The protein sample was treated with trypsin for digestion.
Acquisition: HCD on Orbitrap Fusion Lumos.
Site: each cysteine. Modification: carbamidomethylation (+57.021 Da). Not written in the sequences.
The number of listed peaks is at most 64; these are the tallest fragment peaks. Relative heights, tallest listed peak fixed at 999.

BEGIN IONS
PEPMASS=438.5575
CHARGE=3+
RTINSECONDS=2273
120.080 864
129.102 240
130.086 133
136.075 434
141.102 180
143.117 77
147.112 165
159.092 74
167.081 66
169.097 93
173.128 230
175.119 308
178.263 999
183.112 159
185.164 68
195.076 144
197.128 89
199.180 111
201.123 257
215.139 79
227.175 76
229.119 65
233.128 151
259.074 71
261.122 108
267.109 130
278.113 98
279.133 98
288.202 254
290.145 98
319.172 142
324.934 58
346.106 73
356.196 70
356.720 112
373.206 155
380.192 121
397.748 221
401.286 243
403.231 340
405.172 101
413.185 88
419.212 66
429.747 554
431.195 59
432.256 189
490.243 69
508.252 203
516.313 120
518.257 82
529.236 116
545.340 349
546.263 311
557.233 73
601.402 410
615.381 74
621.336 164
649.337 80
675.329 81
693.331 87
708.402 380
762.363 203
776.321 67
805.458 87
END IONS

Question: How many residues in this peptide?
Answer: A total of 11 residues.

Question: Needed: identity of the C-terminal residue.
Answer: Arginine (R)

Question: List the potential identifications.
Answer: EHLAGLFNEQR
ID confidence: confident

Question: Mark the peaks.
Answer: 175.119 is y1+ | 546.263 is y4+ | 693.331 is y5+ | 267.109 is b2+ | 380.192 is b3+ | 508.252 is b5+ | 621.336 is b6+ | 529.236 is y4-NH3+ | 490.243 is b5-H2O+ | 120.080 is imm(F)

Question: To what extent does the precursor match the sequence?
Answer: The expected m/z is 438.5581, making the error -1.3 ppm.